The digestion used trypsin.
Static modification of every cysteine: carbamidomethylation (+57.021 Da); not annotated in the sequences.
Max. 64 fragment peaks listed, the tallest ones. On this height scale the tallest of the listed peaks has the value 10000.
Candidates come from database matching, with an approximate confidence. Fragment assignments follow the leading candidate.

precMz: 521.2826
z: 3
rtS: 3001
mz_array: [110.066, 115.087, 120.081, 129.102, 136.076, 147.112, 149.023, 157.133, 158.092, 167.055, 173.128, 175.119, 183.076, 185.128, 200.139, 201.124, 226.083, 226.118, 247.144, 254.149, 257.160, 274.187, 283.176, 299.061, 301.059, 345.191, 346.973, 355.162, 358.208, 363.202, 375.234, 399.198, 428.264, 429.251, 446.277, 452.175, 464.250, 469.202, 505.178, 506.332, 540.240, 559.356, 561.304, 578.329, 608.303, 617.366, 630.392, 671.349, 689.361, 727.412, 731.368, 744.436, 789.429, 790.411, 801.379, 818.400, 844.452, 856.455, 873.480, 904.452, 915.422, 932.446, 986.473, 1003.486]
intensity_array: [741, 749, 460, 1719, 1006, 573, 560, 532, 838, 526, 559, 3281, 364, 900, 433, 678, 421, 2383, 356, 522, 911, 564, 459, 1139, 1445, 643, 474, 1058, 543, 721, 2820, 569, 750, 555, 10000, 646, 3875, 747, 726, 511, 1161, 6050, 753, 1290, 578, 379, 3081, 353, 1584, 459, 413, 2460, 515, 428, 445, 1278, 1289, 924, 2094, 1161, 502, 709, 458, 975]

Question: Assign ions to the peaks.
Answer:
m/z 175.12: y1 +R
m/z 274.19: y2 +V
m/z 375.23: y3 +T
m/z 446.28: y4 +A
m/z 559.36: y5 +L
m/z 630.39: y6 +A
m/z 744.44: y7 +N
m/z 873.48: y8 +E
m/z 200.14: b2 +KA
m/z 363.20: b3 +Y
m/z 464.25: b4 +T
m/z 561.30: b5 +P
m/z 689.36: b6 +Q
m/z 818.40: b7 +E
m/z 932.45: b8 +N
m/z 1003.49: b9 +A
m/z 158.09: y1-NH3
m/z 257.16: y2-NH3
m/z 358.21: y3-NH3
m/z 428.26: y4-H2O
m/z 727.41: y7-NH3
m/z 856.46: y8-NH3
m/z 671.35: b6-H2O
m/z 801.38: b7-NH3
m/z 915.42: b8-NH3
m/z 790.41: a7
m/z 904.45: a8
m/z 157.13: AL-CO internal
m/z 173.13: TV-CO internal
m/z 185.13: AL internal
m/z 201.12: TV internal
m/z 226.12: PQ internal
m/z 355.16: PQE internal
m/z 469.20: PQEN internal
m/z 540.24: PQENA internal
m/z 136.08: Imm-Y

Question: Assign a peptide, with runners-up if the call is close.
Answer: KAYTPQENALATVR (0.99)